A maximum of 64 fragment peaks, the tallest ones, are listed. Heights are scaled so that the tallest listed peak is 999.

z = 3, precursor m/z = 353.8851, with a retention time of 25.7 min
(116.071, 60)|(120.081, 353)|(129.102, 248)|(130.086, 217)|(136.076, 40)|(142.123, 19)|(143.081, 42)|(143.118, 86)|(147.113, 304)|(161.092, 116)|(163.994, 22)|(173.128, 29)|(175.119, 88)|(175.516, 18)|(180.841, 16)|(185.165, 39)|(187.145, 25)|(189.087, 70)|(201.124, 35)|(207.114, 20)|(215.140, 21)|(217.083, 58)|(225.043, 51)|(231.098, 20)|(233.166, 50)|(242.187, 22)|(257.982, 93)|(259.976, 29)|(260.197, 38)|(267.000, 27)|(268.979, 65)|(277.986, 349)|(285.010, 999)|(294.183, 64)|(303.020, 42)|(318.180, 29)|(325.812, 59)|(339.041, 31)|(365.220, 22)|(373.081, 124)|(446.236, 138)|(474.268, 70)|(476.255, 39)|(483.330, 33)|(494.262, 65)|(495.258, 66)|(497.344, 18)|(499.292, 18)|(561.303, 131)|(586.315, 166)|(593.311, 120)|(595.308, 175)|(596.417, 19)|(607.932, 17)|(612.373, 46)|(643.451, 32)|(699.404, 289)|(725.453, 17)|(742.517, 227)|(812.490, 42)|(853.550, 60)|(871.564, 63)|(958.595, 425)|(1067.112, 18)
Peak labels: 129.102 [y1-H2O]; 130.086 [y1-NH3]; 147.113 [y1]; 161.092 [a2]; 187.145 [y3^2]; 189.087 [b2]; 242.187 [y2-H2O]; 260.197 [y2]; 483.330 [y4-H2O]; 497.344 [int K(me)QLI]; 499.292 [int EVK(me)Q]; 643.451 [y5]; 742.517 [y6]; 853.550 [y7-H2O]; 871.564 [y7]; 958.595 [y8]
First choice: TSEVK(me)QLIK, 0.85; something else, 0.15
Modifications: methylation on K5; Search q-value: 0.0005; Source protein: Fibrinogen gamma chain (FGG, P02679); Position in protein: 80-88; Protein's organism: Homo sapiens; Observed mass: 1058.633 Da

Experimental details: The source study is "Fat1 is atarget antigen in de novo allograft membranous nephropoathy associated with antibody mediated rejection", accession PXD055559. The sample was prepared from Homo sapiens. Experimental condition: material: kidney allograft glomeruli (laser-microdissected, FFPE). Protease for the digest: trypsin. Acquired on Q Exactive.